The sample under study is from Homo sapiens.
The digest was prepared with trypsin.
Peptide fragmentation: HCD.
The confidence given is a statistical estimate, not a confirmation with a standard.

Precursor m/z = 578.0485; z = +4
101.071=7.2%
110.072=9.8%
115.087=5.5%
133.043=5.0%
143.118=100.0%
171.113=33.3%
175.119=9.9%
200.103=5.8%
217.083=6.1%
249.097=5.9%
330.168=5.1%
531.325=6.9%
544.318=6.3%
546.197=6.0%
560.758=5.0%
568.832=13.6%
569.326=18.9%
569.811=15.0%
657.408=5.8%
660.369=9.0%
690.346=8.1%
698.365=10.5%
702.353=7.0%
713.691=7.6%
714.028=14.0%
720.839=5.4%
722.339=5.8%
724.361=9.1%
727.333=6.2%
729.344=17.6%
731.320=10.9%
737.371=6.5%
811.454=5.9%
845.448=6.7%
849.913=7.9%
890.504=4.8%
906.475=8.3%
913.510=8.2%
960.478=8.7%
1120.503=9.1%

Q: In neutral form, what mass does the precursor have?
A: 2308.165 Da, found by subtracting 1.00728 from the m/z and multiplying the difference by 4.

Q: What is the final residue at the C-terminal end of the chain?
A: Arginine, symbol R.

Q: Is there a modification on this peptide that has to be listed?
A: Yes, the peptide bears carbamidomethylation on C13.

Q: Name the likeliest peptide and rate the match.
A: VAAGAQIHQSLLC(+57.02)DNAEVKER
P(correct): 99%

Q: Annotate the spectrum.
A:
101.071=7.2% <imm. Q>
110.072=9.8% <imm. H>
115.087=5.5% <unknown>
133.043=5.0% <imm. C(cam)>
143.118=100.0% <a2>
171.113=33.3% <b2>
175.119=9.9% <y1>
200.103=5.8% <int. AQ>
217.083=6.1% <unknown>
249.097=5.9% <unknown>
330.168=5.1% <unknown>
531.325=6.9% <y4>
544.318=6.3% <unknown>
546.197=6.0% <unknown>
560.758=5.0% <y9²⁺>
568.832=13.6% <unknown>
569.326=18.9% <unknown>
569.811=15.0% <unknown>
657.408=5.8% <unknown>
660.369=9.0% <y5>
690.346=8.1% <unknown>
698.365=10.5% <unknown>
702.353=7.0% <unknown>
713.691=7.6% <y19³⁺>
714.028=14.0% <y19³⁺ 13C>
720.839=5.4% <unknown>
722.339=5.8% <unknown>
724.361=9.1% <b14-NH3²⁺>
727.333=6.2% <unknown>
729.344=17.6% <unknown>
731.320=10.9% <unknown>
737.371=6.5% <y20³⁺>
811.454=5.9% <unknown>
845.448=6.7% <y7>
849.913=7.9% <y14²⁺>
890.504=4.8% <unknown>
906.475=8.3% <unknown>
913.510=8.2% <unknown>
960.478=8.7% <y8>
1120.503=9.1% <y9>

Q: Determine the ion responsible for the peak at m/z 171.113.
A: m/z 171.113 is labelled b2, which refers to the first 2 residues (VA), charge 1+.